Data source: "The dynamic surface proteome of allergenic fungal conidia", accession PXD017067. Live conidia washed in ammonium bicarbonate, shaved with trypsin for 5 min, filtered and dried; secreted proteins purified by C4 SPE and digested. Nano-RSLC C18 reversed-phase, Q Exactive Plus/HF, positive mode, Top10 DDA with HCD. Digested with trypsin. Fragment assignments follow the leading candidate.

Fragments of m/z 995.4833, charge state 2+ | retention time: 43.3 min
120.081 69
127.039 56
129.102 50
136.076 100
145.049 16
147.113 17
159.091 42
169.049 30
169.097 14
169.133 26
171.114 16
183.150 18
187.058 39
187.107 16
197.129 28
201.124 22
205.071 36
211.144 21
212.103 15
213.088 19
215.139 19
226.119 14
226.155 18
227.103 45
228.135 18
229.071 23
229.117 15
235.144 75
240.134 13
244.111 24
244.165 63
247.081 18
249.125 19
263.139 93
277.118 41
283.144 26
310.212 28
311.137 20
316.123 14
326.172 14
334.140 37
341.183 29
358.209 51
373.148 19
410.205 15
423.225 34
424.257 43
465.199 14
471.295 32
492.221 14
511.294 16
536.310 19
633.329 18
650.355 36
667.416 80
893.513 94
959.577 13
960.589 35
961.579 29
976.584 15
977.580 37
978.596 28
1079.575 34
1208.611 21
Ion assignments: y1 +K 147.113, y2 +P 244.165, y3 +N 358.209, y4 +L 471.295, y6 +PV 667.416, y8 +PE 893.513, y10 +GE 1079.575, y11 +E 1208.611, b2 +VY 263.139, b3 +F 410.205, y1-H2O 129.102, y2-H2O 226.155, y3-NH3 341.183, a2 235.144, int PV-CO 169.133, int PV 197.129, int NP 212.103, int EP 227.103, int LN 228.135, int FE-CO 249.125, int FE 277.118, int YF-CO 283.144, int PVL 310.212, int YF 311.137, int EPV 326.172, int FEG 334.140, int EGW 373.148, int PEPV 423.225, int PVLN 424.257, int PEPVL 536.310, int PEPVLN 650.355, imm F 120.081, imm Y 136.076, imm W 159.091
Matches:
- VYFEGWEGEPEPVLNPK (confidence 99%)
PTMs: none; Elemental formula: C94H132N20O28; Calculated mass: 1988.9520 Da; Cleavages seen: 10 of 16; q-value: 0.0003; Protein: Multisynthetase complex auxiliary component p43 (AA0117_g6564, A0A177DL17); Position in protein: 381-397